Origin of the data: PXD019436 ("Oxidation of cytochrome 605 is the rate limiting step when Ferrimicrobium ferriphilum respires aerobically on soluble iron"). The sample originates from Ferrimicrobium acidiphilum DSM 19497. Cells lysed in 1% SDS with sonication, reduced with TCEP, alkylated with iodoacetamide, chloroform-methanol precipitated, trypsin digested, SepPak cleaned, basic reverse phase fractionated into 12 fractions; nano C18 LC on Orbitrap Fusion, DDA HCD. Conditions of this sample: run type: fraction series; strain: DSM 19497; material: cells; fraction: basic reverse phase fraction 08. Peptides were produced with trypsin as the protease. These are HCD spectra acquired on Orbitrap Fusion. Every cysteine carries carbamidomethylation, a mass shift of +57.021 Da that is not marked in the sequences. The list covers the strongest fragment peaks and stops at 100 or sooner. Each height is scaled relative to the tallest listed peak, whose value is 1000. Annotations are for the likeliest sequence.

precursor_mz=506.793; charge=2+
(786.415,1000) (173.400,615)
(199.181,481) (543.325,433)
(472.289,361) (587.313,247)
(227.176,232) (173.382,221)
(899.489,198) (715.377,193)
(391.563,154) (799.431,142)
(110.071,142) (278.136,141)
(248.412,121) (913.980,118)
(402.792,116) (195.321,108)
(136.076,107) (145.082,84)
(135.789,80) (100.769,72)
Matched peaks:
y4	472.289
y5 +D	587.313
y6 +Q	715.377
y7 +A	786.415
y8 +L	899.489
b2 +IL	227.176
a2	199.181
Peptide call: ILAQDPISR - 99%
Formula: C44H77N13O14
Calculated monoisotopic mass: 1011.5713 Da
Explained intensity: 51%
Cleavages seen: 5 of 8
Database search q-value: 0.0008
Protein's organism: Ferrimicrobium acidiphilum
Neutral mass: 1011.571 Da
Specificity: one end was not made by the enzyme
Order taken from the database: P6-R9